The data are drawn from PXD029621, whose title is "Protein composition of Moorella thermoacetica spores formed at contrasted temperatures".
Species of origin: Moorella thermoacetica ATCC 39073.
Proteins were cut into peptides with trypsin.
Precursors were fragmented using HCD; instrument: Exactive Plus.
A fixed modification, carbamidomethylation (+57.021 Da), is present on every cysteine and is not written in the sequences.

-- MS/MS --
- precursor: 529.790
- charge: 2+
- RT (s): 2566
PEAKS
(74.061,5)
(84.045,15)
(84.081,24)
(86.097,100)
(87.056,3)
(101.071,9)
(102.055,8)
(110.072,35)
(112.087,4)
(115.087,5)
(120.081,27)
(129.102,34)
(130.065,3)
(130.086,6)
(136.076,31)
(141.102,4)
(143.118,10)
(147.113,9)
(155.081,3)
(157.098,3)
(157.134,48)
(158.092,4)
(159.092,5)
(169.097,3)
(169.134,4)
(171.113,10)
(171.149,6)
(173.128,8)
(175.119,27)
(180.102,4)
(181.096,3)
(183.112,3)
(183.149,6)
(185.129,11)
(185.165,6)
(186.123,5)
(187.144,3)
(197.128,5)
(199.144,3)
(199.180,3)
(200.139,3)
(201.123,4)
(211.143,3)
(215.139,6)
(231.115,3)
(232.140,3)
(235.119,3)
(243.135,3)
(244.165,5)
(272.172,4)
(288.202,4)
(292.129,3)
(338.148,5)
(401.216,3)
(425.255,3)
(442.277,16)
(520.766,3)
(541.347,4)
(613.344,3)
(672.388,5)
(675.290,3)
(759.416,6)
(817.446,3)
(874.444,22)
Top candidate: AIDSMVPIGR
Confidence in the match: 0.90
Mods: none; Chemical formula: C45H79N13O14S; Monoisotopic mass: 1057.5590 Da; Explained intensity: 41%; Bond coverage: 7 of 9; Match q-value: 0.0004; Observed mass: 1057.565 Da; Residues the ladder does not order: A1-I2, P7-I8
Peak labels: y1 175.119 | y2 232.140 | y4 442.277 | y5 541.347 | y6 672.388 | y7 759.416 | y8 874.444 | b2 185.129 | y1-NH3 158.092 | y4-NH3 425.255 | a2 157.134 | Imm-L/I 86.097 | Imm-R-NH3 112.087